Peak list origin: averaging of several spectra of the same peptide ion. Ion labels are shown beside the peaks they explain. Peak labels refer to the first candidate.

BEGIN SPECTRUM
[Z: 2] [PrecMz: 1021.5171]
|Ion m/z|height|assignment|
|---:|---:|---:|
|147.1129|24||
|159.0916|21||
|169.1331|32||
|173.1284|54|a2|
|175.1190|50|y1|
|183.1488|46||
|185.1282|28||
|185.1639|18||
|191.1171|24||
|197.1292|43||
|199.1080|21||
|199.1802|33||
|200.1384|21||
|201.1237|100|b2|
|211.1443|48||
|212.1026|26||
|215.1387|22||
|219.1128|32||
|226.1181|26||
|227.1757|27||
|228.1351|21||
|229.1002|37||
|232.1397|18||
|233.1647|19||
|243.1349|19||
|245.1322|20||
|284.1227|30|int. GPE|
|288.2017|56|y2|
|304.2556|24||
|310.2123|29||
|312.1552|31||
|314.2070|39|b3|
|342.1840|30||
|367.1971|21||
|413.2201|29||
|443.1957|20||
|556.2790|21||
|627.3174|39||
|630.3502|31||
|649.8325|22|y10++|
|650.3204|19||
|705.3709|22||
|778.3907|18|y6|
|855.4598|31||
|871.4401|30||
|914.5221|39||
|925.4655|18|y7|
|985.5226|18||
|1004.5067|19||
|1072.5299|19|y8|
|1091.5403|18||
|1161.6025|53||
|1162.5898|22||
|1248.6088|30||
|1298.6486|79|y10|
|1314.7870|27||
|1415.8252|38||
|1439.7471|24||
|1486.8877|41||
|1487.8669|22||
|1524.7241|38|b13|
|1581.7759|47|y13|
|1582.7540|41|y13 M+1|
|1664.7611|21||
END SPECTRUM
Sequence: TVLFGPEPEFFLFDDIR, 0.99
Formula: C99H140N20O27 | Cleavages seen: 10 of 16 | Source protein: Glutamine synthetase (glnA, P0A9C5) | Taxon: Escherichia coli

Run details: The sample was prepared from Escherichia coli. The fragmentation method was HCD.